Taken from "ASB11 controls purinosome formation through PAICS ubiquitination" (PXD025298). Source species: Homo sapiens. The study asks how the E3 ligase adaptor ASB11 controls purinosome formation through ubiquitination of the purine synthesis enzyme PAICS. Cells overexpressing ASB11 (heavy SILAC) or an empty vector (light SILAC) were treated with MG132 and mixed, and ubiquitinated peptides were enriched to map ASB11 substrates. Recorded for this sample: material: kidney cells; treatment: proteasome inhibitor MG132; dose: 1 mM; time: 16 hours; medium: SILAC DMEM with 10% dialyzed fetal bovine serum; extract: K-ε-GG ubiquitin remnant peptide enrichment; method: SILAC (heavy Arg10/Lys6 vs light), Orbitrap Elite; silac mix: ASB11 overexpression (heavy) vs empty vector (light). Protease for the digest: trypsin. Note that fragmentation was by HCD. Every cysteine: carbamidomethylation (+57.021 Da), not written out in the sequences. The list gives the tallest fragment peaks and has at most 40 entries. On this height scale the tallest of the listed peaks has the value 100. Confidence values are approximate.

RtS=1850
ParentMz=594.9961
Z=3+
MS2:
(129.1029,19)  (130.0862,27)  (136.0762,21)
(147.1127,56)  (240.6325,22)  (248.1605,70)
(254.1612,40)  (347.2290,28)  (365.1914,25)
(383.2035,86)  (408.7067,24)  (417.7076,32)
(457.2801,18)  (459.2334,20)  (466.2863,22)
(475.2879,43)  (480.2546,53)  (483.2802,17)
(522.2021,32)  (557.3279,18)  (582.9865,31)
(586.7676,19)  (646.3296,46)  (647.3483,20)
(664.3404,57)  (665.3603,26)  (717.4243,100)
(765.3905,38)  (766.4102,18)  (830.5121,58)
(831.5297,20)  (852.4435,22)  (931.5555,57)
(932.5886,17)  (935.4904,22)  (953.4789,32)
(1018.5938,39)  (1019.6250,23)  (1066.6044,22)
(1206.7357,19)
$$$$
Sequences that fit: {"RPEPPSTSTLK(+114.04)QVTK": "99%"}
Molecular formula: C76H131N23O26
Calculated mass: 1781.9636 Da
Precursor error: +1.6 ppm
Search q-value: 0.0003
From protein: E3 ubiquitin-protein ligase RAD18 (RAD18, Q9NS91)
Measured neutral mass: 1781.966 Da
Matched peaks: 129.10 y1-H2O; 130.09 y1-NH3; 147.11 y1; 240.63 b4^2+; 248.16 y2; 254.16 b2; 347.23 y3; 365.19 b3-H2O; 383.20 b3; 417.71 b8-H2O^2+; 457.28 y4-H2O; 466.29 y7^2+; 475.29 y4; 480.25 b4; 646.33 b6-H2O; 664.34 b6; 717.42 y5; 765.39 b7; 830.51 y6; 831.53 y6 isotope; 931.56 y7; 953.48 b9; 1018.59 y8